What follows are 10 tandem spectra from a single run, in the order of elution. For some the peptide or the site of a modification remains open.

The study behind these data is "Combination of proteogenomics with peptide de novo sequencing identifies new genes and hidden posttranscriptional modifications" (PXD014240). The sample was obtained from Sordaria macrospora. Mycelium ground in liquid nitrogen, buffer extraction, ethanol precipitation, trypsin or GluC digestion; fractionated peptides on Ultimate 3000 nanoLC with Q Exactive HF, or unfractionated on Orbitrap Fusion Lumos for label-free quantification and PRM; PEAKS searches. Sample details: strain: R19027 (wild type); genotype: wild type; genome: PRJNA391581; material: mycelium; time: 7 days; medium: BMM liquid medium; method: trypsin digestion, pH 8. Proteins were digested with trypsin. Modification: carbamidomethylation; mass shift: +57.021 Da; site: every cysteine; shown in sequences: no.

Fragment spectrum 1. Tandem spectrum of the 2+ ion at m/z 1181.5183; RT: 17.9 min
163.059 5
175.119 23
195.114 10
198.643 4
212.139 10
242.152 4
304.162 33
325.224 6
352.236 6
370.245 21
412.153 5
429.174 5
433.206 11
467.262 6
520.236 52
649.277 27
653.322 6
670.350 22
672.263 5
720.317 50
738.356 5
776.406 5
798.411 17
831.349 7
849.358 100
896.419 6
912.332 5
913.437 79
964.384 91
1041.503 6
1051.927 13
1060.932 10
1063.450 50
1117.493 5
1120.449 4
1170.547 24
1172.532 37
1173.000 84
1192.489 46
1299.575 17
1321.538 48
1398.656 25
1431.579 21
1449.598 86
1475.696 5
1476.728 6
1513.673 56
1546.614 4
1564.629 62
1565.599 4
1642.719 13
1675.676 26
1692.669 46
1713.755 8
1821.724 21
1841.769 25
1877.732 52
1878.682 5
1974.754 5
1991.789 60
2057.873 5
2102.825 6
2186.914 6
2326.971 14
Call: KIQNGEQDQEEVDEAESEER
Confidence: 99%
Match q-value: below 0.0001
From protein: 5-oxoprolinase (SMACR_03136, A0A8S8ZXX1)
Neutral mass: 2361.022 Da
Order taken from the database: K1-I2, N4-G5
Peak labels:
163.059 5 n/a
175.119 23 y1
195.114 10 n/a
198.643 4 n/a
212.139 10 n/a
242.152 4 int IQ
304.162 33 y2
325.224 6 n/a
352.236 6 b3-18
370.245 21 b3
412.153 5 n/a
429.174 5 int QNGE
433.206 11 y3
467.262 6 b4-17
520.236 52 y4
649.277 27 y5
653.322 6 b6-17
670.350 22 b6
672.263 5 n/a
720.317 50 y6
738.356 5 n/a
776.406 5 n/a
798.411 17 b7
831.349 7 y7-18
849.358 100 y7
896.419 6 b8-17
912.332 5 n/a
913.437 79 b8
964.384 91 y8
1041.503 6 b9
1051.927 13 y18-18^2
1060.932 10 y18^2
1063.450 50 y9
1117.493 5 n/a
1120.449 4 n/a
1170.547 24 b10
1172.532 37 n/a
1173.000 84 prec-17^2
1192.489 46 y10
1299.575 17 b11
1321.538 48 y11
1398.656 25 b12
1431.579 21 y12-18
1449.598 86 y12
1475.696 5 n/a
1476.728 6 n/a
1513.673 56 b13
1546.614 4 y13-18
1564.629 62 y13
1565.599 4 n/a
1642.719 13 b14
1675.676 26 y14-17
1692.669 46 y14
1713.755 8 b15
1821.724 21 y15
1841.769 25 n/a
1877.732 52 n/a
1878.682 5 n/a
1974.754 5 y17-18
1991.789 60 n/a
2057.873 5 n/a
2102.825 6 y18-18
2186.914 6 n/a
2326.971 14 n/a

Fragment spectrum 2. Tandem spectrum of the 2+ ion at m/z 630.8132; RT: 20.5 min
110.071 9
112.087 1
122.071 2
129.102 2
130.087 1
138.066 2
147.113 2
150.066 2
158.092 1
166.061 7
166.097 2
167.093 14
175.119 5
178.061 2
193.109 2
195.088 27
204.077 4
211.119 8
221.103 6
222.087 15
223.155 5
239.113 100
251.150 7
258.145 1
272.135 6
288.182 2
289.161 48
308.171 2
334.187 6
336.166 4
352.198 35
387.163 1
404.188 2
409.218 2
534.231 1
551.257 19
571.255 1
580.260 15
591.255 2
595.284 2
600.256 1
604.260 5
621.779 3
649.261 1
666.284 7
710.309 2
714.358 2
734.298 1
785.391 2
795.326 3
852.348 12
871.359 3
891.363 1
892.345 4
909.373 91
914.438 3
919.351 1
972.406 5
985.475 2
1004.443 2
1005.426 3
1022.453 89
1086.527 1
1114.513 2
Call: REEWIAEAEK
Confidence: 90%
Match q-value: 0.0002
From protein: PRP1 splicing factor N-terminal domain-containing protein (SMACR_06522, A0A8S8ZC49)
Neutral mass: 1259.612 Da
Order taken from the database: R1-I5
Peak labels:
110.071 9 n/a
112.087 1 immonium R-17
122.071 2 n/a
129.102 2 y1-18
130.087 1 y1-17
138.066 2 n/a
147.113 2 y1
150.066 2 n/a
158.092 1 n/a
166.061 7 n/a
166.097 2 n/a
167.093 14 n/a
175.119 5 n/a
178.061 2 n/a
193.109 2 n/a
195.088 27 n/a
204.077 4 n/a
211.119 8 n/a
221.103 6 n/a
222.087 15 n/a
223.155 5 n/a
239.113 100 n/a
251.150 7 n/a
258.145 1 y2-18
272.135 6 n/a
288.182 2 n/a
289.161 48 n/a
308.171 2 n/a
334.187 6 n/a
336.166 4 n/a
352.198 35 n/a
387.163 1 n/a
404.188 2 n/a
409.218 2 n/a
534.231 1 n/a
551.257 19 n/a
571.255 1 n/a
580.260 15 n/a
591.255 2 n/a
595.284 2 n/a
600.256 1 n/a
604.260 5 n/a
621.779 3 n/a
649.261 1 n/a
666.284 7 n/a
710.309 2 n/a
714.358 2 b5
734.298 1 n/a
785.391 2 b6
795.326 3 n/a
852.348 12 n/a
871.359 3 n/a
891.363 1 n/a
892.345 4 n/a
909.373 91 n/a
914.438 3 b7
919.351 1 n/a
972.406 5 n/a
985.475 2 b8
1004.443 2 n/a
1005.426 3 n/a
1022.453 89 n/a
1086.527 1 a9
1114.513 2 b9

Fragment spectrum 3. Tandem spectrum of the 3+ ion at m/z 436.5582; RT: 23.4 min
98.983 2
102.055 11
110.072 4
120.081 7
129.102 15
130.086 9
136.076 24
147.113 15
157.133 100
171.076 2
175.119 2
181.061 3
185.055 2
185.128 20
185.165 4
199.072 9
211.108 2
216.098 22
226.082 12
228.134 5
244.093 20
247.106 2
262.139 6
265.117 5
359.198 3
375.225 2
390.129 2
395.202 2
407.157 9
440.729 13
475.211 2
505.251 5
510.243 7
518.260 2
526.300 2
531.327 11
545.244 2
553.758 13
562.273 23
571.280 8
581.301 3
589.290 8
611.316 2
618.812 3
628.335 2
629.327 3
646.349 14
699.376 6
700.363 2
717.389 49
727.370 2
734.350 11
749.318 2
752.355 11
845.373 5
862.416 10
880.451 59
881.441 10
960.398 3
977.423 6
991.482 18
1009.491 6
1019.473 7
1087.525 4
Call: ALNEYADRLDK
Confidence: 99%
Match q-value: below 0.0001
From protein: Iron-sulfur cluster biogenesis chaperone, mitochondrial (SMACR_03781, A0A8S8ZHR6)
Neutral mass: 1306.653 Da
Order taken from the database: none
Peak labels:
98.983 2 n/a
102.055 11 immonium E
110.072 4 n/a
120.081 7 n/a
129.102 15 y1-18
130.086 9 y1-17
136.076 24 immonium Y
147.113 15 y1
157.133 100 a2
171.076 2 n/a
175.119 2 n/a
181.061 3 n/a
185.055 2 n/a
185.128 20 b2
185.165 4 n/a
199.072 9 n/a
211.108 2 n/a
216.098 22 int NE-28
226.082 12 int NE-18
228.134 5 int LN
244.093 20 int NE
247.106 2 n/a
262.139 6 y2
265.117 5 n/a
359.198 3 y6^2
375.225 2 y3
390.129 2 n/a
395.202 2 n/a
407.157 9 int NEY
440.729 13 y7^2
475.211 2 n/a
505.251 5 y8^2
510.243 7 n/a
518.260 2 n/a
526.300 2 n/a
531.327 11 y4
545.244 2 n/a
553.758 13 y9-17^2
562.273 23 y9^2
571.280 8 n/a
581.301 3 n/a
589.290 8 n/a
611.316 2 n/a
618.812 3 y10^2
628.335 2 y5-18
629.327 3 y5-17
646.349 14 y5
699.376 6 y6-18
700.363 2 y6-17
717.389 49 y6
727.370 2 n/a
734.350 11 n/a
749.318 2 n/a
752.355 11 n/a
845.373 5 n/a
862.416 10 n/a
880.451 59 y7
881.441 10 n/a
960.398 3 n/a
977.423 6 n/a
991.482 18 y8-18
1009.491 6 y8
1019.473 7 n/a
1087.525 4 n/a

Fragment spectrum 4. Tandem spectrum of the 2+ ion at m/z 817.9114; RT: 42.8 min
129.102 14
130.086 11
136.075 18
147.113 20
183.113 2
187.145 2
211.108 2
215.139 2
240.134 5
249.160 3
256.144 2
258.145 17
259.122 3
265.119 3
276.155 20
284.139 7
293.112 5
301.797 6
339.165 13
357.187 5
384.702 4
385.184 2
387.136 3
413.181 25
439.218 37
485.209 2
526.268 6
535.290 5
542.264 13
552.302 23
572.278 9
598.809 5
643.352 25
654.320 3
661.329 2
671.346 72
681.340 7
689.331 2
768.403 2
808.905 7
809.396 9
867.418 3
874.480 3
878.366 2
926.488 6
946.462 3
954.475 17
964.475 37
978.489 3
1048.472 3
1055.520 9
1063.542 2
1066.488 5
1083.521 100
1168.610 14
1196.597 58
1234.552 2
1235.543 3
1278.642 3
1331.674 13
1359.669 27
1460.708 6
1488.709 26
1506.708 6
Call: RAESQVPWEIYEK
Confidence: 99%
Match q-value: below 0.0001
From protein: Nuclear pore complex protein Nup85 (SMACR_12117, A0A8S8ZW41)
Neutral mass: 1633.808 Da
Order taken from the database: R1-E3, S4-Q5
Peak labels:
129.102 14 y1-18
130.086 11 y1-17
136.075 18 immonium Y
147.113 20 y1
183.113 2 n/a
187.145 2 n/a
211.108 2 n/a
215.139 2 n/a
240.134 5 n/a
249.160 3 n/a
256.144 2 int PW-28
258.145 17 y2-18
259.122 3 n/a
265.119 3 int YE-28
276.155 20 y2
284.139 7 int PW
293.112 5 int YE
301.797 6 n/a
339.165 13 n/a
357.187 5 b3
384.702 4 b7^2
385.184 2 n/a
387.136 3 n/a
413.181 25 int PWE
439.218 37 y3
485.209 2 n/a
526.268 6 int PWEI
535.290 5 n/a
542.264 13 b9^2
552.302 23 y4
572.278 9 b5
598.809 5 b10^2
643.352 25 a6
654.320 3 b6-17
661.329 2 n/a
671.346 72 b6
681.340 7 y5
689.331 2 int PWEIY
768.403 2 b7
808.905 7 prec-18^2
809.396 9 prec-17^2
867.418 3 y6
874.480 3 n/a
878.366 2 n/a
926.488 6 a8
946.462 3 y7-18
954.475 17 b8
964.475 37 y7
978.489 3 n/a
1048.472 3 n/a
1055.520 9 a9
1063.542 2 y8
1066.488 5 b9-17
1083.521 100 b9
1168.610 14 a10
1196.597 58 b10
1234.552 2 n/a
1235.543 3 n/a
1278.642 3 y10
1331.674 13 a11
1359.669 27 b11
1460.708 6 y12-18
1488.709 26 b12
1506.708 6 n/a

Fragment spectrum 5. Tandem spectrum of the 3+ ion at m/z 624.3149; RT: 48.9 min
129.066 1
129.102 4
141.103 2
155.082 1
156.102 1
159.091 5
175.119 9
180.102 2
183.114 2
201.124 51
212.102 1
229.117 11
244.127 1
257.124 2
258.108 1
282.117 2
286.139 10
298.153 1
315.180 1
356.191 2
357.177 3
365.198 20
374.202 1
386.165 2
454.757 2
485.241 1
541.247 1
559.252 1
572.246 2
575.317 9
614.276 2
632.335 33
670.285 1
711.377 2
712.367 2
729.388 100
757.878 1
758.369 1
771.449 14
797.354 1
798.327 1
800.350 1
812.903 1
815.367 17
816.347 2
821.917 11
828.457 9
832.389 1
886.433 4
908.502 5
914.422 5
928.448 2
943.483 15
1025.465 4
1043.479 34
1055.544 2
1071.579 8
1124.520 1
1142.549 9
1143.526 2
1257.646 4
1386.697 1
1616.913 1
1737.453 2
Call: DLGAQEWKDVPGGTIER
Confidence: 99%
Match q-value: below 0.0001
From protein: Amidohydrolase 3 domain-containing protein (SMACR_01410, A0A8S8ZXU6)
Neutral mass: 1869.923 Da
Order taken from the database: D1-L2, G13-E16
Peak labels:
129.066 1 int GA
129.102 4 n/a
141.103 2 n/a
155.082 1 int PG
156.102 1 n/a
159.091 5 immonium W
175.119 9 y1
180.102 2 n/a
183.114 2 n/a
201.124 51 a2
212.102 1 int PGG
229.117 11 b2
244.127 1 int KD
257.124 2 int GAQ
258.108 1 int QE
282.117 2 n/a
286.139 10 b3
298.153 1 n/a
315.180 1 int WK
356.191 2 y7-18^2
357.177 3 b4
365.198 20 y7^2
374.202 1 n/a
386.165 2 int GAQE
454.757 2 n/a
485.241 1 b5
541.247 1 n/a
559.252 1 int EWKD
572.246 2 n/a
575.317 9 y5
614.276 2 b6
632.335 33 y6
670.285 1 n/a
711.377 2 y7-18
712.367 2 y7-17
729.388 100 y7
757.878 1 y13^2
758.369 1 n/a
771.449 14 n/a
797.354 1 n/a
798.327 1 n/a
800.350 1 b7
812.903 1 y15-18^2
815.367 17 n/a
816.347 2 n/a
821.917 11 y15^2
828.457 9 y8
832.389 1 n/a
886.433 4 n/a
908.502 5 n/a
914.422 5 n/a
928.448 2 b8
943.483 15 y9
1025.465 4 b9-18
1043.479 34 b9
1055.544 2 n/a
1071.579 8 y10
1124.520 1 b10-18
1142.549 9 b10
1143.526 2 n/a
1257.646 4 y11
1386.697 1 y12
1616.913 1 n/a
1737.453 2 n/a

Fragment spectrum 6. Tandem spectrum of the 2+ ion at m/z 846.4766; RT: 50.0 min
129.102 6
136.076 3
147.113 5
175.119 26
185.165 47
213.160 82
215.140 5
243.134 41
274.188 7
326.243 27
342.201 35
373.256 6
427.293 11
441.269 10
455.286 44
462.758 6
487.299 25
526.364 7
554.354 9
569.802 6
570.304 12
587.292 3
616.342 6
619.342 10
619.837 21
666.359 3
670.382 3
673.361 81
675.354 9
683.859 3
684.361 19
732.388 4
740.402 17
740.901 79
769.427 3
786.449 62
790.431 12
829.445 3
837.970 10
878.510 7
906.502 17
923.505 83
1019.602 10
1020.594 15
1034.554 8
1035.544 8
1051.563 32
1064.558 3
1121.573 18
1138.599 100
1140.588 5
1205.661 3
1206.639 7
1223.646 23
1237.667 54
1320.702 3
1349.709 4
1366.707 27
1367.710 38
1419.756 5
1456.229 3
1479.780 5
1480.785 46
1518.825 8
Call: LVLEVSQHLGENVVR
Confidence: 99%
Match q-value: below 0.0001
From protein: ATP synthase subunit beta (SMACR_04164, A0A8S8ZKG8)
Neutral mass: 1690.939 Da
Order taken from the database: L1-V2
Peak labels:
129.102 6 n/a
136.076 3 n/a
147.113 5 n/a
175.119 26 y1
185.165 47 a2
213.160 82 b2
215.140 5 int LE-28
243.134 41 int LE
274.188 7 y2
326.243 27 b3
342.201 35 int VLE
373.256 6 y3
427.293 11 a4
441.269 10 int VLEV
455.286 44 b4
462.758 6 n/a
487.299 25 y4
526.364 7 a5
554.354 9 b5
569.802 6 y10^2
570.304 12 n/a
587.292 3 n/a
616.342 6 y5
619.342 10 y11^2
619.837 21 n/a
666.359 3 n/a
670.382 3 n/a
673.361 81 y6
675.354 9 n/a
683.859 3 y12^2
684.361 19 n/a
732.388 4 n/a
740.402 17 y13^2
740.901 79 n/a
769.427 3 y7-17
786.449 62 y7
790.431 12 n/a
829.445 3 n/a
837.970 10 prec-17^2
878.510 7 a8
906.502 17 b8
923.505 83 y8
1019.602 10 b9
1020.594 15 n/a
1034.554 8 n/a
1035.544 8 n/a
1051.563 32 y9
1064.558 3 n/a
1121.573 18 y10-17
1138.599 100 y10
1140.588 5 n/a
1205.661 3 b11
1206.639 7 n/a
1223.646 23 n/a
1237.667 54 y11
1320.702 3 n/a
1349.709 4 n/a
1366.707 27 y12
1367.710 38 y12 isotope
1419.756 5 n/a
1456.229 3 n/a
1479.780 5 y13
1480.785 46 n/a
1518.825 8 n/a

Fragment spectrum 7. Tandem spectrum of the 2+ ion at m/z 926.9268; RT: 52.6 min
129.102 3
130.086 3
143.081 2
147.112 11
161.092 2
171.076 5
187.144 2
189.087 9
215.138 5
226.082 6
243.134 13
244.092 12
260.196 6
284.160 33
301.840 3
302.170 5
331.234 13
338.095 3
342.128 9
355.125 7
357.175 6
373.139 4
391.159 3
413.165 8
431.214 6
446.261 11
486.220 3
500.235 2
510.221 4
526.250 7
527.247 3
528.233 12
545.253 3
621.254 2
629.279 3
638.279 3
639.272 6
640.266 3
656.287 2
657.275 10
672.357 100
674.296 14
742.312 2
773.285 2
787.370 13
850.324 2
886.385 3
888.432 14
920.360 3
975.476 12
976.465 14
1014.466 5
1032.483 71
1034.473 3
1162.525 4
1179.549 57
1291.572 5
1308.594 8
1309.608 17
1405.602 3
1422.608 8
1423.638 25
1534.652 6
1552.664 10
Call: STLENEFGSTDPEDAIK
Confidence: 99%
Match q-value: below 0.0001
From protein: Ribosome maturation protein SDO1/SBDS N-terminal domain-containing protein (SMACR_04847, A5AC82)
Neutral mass: 1851.839 Da
Order taken from the database: S1-T2, G8-S9, T10-D11, P12-E13
Peak labels:
129.102 3 y1-18
130.086 3 y1-17
143.081 2 n/a
147.112 11 y1
161.092 2 a2
171.076 5 b2-18
187.144 2 int TL-28
189.087 9 b2
215.138 5 int TL
226.082 6 int EN-18
243.134 13 int LE
244.092 12 int EN
260.196 6 y2
284.160 33 b3-18
301.840 3 n/a
302.170 5 b3
331.234 13 y3
338.095 3 n/a
342.128 9 int DPE
355.125 7 n/a
357.175 6 int LEN
373.139 4 n/a
391.159 3 int NEF
413.165 8 int PEDA
431.214 6 b4
446.261 11 y4
486.220 3 int LENE
500.235 2 n/a
510.221 4 n/a
526.250 7 int PEDAI
527.247 3 b5-18
528.233 12 b5-17
545.253 3 b5
621.254 2 n/a
629.279 3 n/a
638.279 3 n/a
639.272 6 n/a
640.266 3 n/a
656.287 2 b6-18
657.275 10 b6-17
672.357 100 y6
674.296 14 b6
742.312 2 n/a
773.285 2 n/a
787.370 13 n/a
850.324 2 n/a
886.385 3 n/a
888.432 14 y8
920.360 3 n/a
975.476 12 n/a
976.465 14 n/a
1014.466 5 y10-18
1032.483 71 y10
1034.473 3 n/a
1162.525 4 y11-17
1179.549 57 y11
1291.572 5 y12-17
1308.594 8 y12
1309.608 17 n/a
1405.602 3 y13-17
1422.608 8 n/a
1423.638 25 n/a
1534.652 6 y14-17
1552.664 10 n/a

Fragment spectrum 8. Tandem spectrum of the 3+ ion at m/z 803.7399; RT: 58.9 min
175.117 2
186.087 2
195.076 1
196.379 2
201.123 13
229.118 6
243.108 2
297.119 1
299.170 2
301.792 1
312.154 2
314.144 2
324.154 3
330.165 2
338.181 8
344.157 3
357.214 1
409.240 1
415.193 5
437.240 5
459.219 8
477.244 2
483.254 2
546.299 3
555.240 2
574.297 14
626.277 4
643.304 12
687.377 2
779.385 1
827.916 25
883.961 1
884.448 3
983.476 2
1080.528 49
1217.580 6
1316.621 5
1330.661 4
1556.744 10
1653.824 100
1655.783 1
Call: DITQNAIPPELHPSNTTIEYR
Confidence: 99%
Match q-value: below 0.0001
From protein: Protein transport protein SEC23 (SMACR_04008, A0A8S8ZPE0)
Neutral mass: 2408.198 Da
Order taken from the database: D1-I2, Q4-A6, P9-E10, S14-E19
Peak labels:
175.117 2 y1
186.087 2 int NA
195.076 1 n/a
196.379 2 n/a
201.123 13 a2
229.118 6 b2
243.108 2 int QN
297.119 1 n/a
299.170 2 int NAI
301.792 1 n/a
312.154 2 b3-18
314.144 2 int QNA
324.154 3 int PPE
330.165 2 b3
338.181 8 y2
344.157 3 int TQN
357.214 1 n/a
409.240 1 n/a
415.193 5 int TQNA
437.240 5 int IPPE
459.219 8 n/a
477.244 2 int PELH
483.254 2 n/a
546.299 3 n/a
555.240 2 b5-17
574.297 14 int PPELH
626.277 4 b6-17
643.304 12 b6
687.377 2 n/a
779.385 1 n/a
827.916 25 n/a
883.961 1 y15^2
884.448 3 n/a
983.476 2 y8
1080.528 49 y9
1217.580 6 y10
1316.621 5 n/a
1330.661 4 y11
1556.744 10 y13
1653.824 100 y14
1655.783 1 n/a

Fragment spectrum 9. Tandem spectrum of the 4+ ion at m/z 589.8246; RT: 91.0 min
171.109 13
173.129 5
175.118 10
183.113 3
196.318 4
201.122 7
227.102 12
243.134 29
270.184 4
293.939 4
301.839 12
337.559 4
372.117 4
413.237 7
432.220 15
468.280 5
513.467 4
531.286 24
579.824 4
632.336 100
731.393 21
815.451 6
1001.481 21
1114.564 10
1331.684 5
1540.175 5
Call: GLLEVPELKEAFGELVTVQER
Confidence: 90%
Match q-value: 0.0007
From protein: Glutathione S-transferase (SMACR_07466, A0A8S8ZD03)
Neutral mass: 2355.269 Da
Order taken from the database: G1-E4, V5-L15, Q19-E20
Peak labels:
171.109 13 n/a
173.129 5 int VT-28
175.118 10 y1
183.113 3 int VT-18
196.318 4 n/a
201.122 7 int VT
227.102 12 int PE
243.134 29 int LE
270.184 4 n/a
293.939 4 n/a
301.839 12 n/a
337.559 4 n/a
372.117 4 n/a
413.237 7 b4
432.220 15 y3
468.280 5 int PELK
513.467 4 n/a
531.286 24 y4
579.824 4 n/a
632.336 100 y5
731.393 21 y6
815.451 6 n/a
1001.481 21 n/a
1114.564 10 n/a
1331.684 5 n/a
1540.175 5 n/a

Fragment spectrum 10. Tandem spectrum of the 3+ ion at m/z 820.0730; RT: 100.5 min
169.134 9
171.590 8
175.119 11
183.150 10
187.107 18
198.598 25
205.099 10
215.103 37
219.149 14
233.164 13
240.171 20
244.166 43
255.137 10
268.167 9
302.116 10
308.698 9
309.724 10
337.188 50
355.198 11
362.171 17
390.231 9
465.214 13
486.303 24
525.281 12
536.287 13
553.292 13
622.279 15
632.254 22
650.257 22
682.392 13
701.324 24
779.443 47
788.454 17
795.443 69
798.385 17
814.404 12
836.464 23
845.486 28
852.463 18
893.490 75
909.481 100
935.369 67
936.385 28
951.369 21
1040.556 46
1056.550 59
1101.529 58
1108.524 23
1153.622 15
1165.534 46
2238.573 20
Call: MSGGM(+15.99)GLPGM(+15.99)PGISLFGGPPPMLPK
Confidence: 50%
Runners-up: M(+15.99)SGGMGLPGM(+15.99)PGISLFGGPPPMLPK (confidence 35%)
From protein: SH3 domain-containing protein (SMACR_07376, A0A8S8ZRZ9)
Neutral mass: 2457.197 Da
Peak labels for the leading candidate:
169.134 9 n/a
171.590 8 n/a
175.119 11 n/a
183.150 10 n/a
187.107 18 n/a
198.598 25 n/a
205.099 10 n/a
215.103 37 n/a
219.149 14 n/a
233.164 13 n/a
240.171 20 n/a
244.166 43 y2
255.137 10 n/a
268.167 9 n/a
302.116 10 int PGM(+15.99)
308.698 9 n/a
309.724 10 n/a
337.188 50 n/a
355.198 11 int PGIS
362.171 17 n/a
390.231 9 y7^2
465.214 13 n/a
486.303 24 n/a
525.281 12 n/a
536.287 13 int PPPML
553.292 13 n/a
622.279 15 n/a
632.254 22 b7-18
650.257 22 b7
682.392 13 y6
701.324 24 n/a
779.443 47 y7
788.454 17 n/a
795.443 69 n/a
798.385 17 n/a
814.404 12 prec-17^3
836.464 23 y8
845.486 28 n/a
852.463 18 n/a
893.490 75 y9
909.481 100 n/a
935.369 67 n/a
936.385 28 n/a
951.369 21 b10
1040.556 46 y10
1056.550 59 n/a
1101.529 58 n/a
1108.524 23 n/a
1153.622 15 y11
1165.534 46 n/a
2238.573 20 n/a